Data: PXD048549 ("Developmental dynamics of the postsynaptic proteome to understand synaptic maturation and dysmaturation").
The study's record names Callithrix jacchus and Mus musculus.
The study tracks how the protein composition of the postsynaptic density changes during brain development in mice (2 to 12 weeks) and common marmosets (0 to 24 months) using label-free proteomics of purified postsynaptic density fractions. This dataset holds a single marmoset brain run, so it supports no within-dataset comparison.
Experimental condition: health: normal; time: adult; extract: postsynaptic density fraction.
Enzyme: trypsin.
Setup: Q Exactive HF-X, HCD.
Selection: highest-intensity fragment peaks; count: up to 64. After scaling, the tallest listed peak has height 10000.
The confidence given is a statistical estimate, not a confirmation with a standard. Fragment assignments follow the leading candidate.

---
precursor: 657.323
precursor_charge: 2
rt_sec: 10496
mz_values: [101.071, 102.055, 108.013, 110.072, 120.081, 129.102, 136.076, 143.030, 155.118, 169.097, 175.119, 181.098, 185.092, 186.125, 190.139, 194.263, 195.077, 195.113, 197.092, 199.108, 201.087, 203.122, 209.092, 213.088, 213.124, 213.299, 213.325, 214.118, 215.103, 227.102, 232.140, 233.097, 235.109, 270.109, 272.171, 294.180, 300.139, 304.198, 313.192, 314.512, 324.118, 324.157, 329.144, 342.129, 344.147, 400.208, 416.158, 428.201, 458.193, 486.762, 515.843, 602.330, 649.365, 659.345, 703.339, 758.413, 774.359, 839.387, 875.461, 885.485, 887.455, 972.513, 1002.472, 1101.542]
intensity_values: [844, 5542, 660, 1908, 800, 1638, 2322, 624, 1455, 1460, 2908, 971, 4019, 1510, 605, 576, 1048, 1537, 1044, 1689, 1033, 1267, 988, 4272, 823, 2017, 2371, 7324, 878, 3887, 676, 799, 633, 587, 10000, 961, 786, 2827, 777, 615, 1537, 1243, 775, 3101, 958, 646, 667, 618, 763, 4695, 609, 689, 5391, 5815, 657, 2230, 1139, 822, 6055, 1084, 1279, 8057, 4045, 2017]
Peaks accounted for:
* 102.055 = E immonium
* 136.076 = Y immonium
* 175.119 = y1
* 185.092 = a2
* 195.077 = b2-H2O
* 213.088 = b2
* 324.118 = b3-H2O
* 324.157 = PEP internal
* 342.129 = b3
* 486.762 = y8++
* 649.365 = y5
* 875.461 = y7
* 972.513 = y8
Top candidate: DPEPPEPLTYR
Probability correct: 98%
Alternative assignments: none
Modifications: none | Molecular formula: C59H88N14O20 | Cleavages seen: 5 of 10 | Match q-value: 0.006 | Protein: Bassoon presynaptic cytomatrix protein (BSN, F6T4B8) | Organism: Callithrix jacchus | Observed mass: 1312.631 Da | Residues the ladder does not order: D1-P2, P5-E6, P7-Y10